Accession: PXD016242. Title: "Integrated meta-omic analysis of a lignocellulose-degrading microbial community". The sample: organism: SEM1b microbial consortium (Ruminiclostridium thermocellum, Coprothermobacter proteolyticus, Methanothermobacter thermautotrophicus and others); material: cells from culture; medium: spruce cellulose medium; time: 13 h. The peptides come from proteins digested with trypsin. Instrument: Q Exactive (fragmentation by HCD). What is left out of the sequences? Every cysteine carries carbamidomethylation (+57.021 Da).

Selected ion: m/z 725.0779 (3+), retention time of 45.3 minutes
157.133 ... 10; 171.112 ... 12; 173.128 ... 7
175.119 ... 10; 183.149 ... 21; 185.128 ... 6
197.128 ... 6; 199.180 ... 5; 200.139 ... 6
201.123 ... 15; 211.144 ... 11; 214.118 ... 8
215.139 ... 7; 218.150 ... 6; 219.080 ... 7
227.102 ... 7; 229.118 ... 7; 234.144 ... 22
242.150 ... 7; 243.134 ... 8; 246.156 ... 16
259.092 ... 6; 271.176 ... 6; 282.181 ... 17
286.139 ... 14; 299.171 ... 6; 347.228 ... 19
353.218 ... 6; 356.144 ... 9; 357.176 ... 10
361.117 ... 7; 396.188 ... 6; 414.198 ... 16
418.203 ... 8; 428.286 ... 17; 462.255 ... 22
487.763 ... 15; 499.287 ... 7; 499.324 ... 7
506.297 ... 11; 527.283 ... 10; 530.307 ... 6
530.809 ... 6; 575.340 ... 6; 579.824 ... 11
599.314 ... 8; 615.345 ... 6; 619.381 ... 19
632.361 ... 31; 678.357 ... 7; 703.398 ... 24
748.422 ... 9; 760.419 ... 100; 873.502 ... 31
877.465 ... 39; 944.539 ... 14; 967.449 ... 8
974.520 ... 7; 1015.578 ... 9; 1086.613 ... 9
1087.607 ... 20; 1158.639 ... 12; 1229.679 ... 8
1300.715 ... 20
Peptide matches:
1. KTYLIEEPIAAAIGAGIDISK (confident, 99%)
Calculated monoisotopic mass: 2172.2042 Da
Error: +3.5 ppm
Intensity explained: 80%
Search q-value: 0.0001
Source protein: Cell shape-determining protein MreB (mreB, A3DIP0)
Residues: 129-149
Ions assigned:
ion	m/z
internal-IA-CO	157.133
internal-IG	171.112
internal-IS-CO	173.128
internal-PI-CO	183.149
internal-IA	185.128
internal-IS	201.123
internal-PI	211.144
internal-AAA	214.118
internal-IE-CO	215.139
internal-EP	227.102
internal-ID	229.118
y2	234.144
internal-AIG	242.150
internal-IE	243.134
internal-EE	259.092
internal-PIA	282.181
internal-GID	286.139
internal-IGAG	299.171
y3	347.228
internal-PIAA	353.218
internal-EEP	356.144
internal-AGID	357.176
y4	462.255
b8^2+	487.763
y11-H2O^2+	499.287
b4	506.297
y5	575.340
b10^2+	579.824
b11^2+	615.345
b5	619.381
y6	632.361
y7	703.398
b6	748.422
y8	760.419
y9	873.502
b7	877.465
y10	944.539
b8	974.520
y11	1015.578
y12	1086.613
b9	1087.607
b10	1158.639
b11	1229.679
b12	1300.715